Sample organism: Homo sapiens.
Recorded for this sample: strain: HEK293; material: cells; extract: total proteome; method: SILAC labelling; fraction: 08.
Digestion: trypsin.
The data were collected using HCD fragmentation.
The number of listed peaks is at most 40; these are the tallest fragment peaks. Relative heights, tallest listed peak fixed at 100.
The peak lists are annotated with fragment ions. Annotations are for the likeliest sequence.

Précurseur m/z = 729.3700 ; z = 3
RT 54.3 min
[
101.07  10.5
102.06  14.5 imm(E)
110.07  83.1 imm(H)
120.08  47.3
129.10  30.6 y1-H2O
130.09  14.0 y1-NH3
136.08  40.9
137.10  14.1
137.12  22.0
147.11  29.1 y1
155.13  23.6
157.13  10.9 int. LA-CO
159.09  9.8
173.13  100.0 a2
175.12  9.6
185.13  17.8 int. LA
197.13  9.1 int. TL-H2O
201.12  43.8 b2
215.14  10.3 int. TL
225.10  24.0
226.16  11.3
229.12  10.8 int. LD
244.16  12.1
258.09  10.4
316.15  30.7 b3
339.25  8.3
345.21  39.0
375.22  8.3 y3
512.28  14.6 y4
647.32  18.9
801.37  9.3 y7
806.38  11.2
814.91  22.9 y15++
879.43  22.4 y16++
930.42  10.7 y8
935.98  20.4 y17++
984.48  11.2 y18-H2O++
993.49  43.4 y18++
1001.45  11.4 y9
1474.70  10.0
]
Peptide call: SLDLEGLRSTLAESSDHVEK
Posterior probability: 0.99
Elemental formula: C91H152N26O36
Source protein: Integrator complex assembly factor BRAT1 (BRAT1, Q6PJG6)
Taxon: Homo sapiens
Precursor neutral mass: 2185.088 Da